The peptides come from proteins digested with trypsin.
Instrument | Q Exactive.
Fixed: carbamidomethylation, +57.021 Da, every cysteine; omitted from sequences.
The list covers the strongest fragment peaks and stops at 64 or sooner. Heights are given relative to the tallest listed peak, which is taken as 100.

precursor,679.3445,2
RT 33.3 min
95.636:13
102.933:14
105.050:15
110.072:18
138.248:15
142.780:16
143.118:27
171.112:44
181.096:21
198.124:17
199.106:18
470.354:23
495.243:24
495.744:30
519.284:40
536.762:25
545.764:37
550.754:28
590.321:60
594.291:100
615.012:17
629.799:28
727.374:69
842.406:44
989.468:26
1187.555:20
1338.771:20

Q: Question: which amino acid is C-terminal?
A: Arginine, i.e. R.

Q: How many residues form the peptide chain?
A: A total of 13 residues.

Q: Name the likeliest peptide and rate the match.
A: VAPTFDHASSLGR
Assignment confidence: 99%
Alternative assignments: none close

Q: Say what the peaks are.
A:
  594.291 y11++
  727.374 y7
  590.321 y6
  842.406 y8
  171.112 b2
  519.284 y5
  545.764 y10++
  629.799 y12++
  143.118 a2
  989.468 y9
  536.762 y10-H2O++
  495.243 y9++
  181.096 internal PT-H2O
  1187.555 y11
  199.106 internal PT
  110.072 imm. H